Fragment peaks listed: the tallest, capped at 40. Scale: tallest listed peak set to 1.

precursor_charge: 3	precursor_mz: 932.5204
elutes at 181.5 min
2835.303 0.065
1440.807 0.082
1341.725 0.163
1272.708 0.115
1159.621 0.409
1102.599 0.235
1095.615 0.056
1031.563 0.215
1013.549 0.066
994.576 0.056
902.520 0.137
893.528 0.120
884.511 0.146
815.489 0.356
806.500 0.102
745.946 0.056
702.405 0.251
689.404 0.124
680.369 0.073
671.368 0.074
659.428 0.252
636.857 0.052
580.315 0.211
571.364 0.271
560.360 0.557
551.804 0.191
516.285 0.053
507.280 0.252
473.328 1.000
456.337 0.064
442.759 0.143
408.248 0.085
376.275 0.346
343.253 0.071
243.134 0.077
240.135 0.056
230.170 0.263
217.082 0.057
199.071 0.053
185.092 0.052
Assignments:
m/z 185.092: SP internal
m/z 199.071: SE-H2O internal
m/z 217.082: SE internal
m/z 230.170: cleaved tag
m/z 243.134: IE internal
m/z 343.253: b1
m/z 376.275: y1
m/z 456.337: b2
m/z 473.328: y2
m/z 560.360: y3
m/z 571.364: b3
m/z 659.428: y4
m/z 702.405: b4
m/z 806.500: y5
m/z 815.489: b5
m/z 884.511: b6-H2O
m/z 893.528: y6
m/z 902.520: b6
m/z 994.576: y7
m/z 1013.549: b7-H2O
m/z 1031.563: b7
m/z 1095.615: y8
m/z 1102.599: b8
m/z 1159.621: b9
m/z 1272.708: b10
m/z 1341.725: b11-H2O
m/z 1440.807: b12-H2O
Proposed peptides:
* [+229.1629]-LIDMLSEAGLSVIETTSFVSPK[+229.1629] [firm]
PTMs: a TMT 6/10/11-plex tag on the N-terminus and a TMT 6/10/11-plex tag on K22
Elemental formula: C120[13C]8H213N25[15N]2O39S
Mass error: -1.8 ppm
Explained intensity: 80%
Bonds covered: 18 of 21
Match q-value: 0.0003
Order not shown by the fragments: S11-E14

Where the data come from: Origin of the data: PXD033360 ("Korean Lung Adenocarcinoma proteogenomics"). Material from Homo sapiens was analysed. Conditions of this sample: material: lung tissue; clinical group: never-smoker lung adenocarcinoma without EGFR or ALK alteration; extract: tryptic peptides, high-pH reversed-phase fraction, global proteome; fraction: 20. Digested with trypsin. Fragment spectra were generated by HCD and measured on Q Exactive.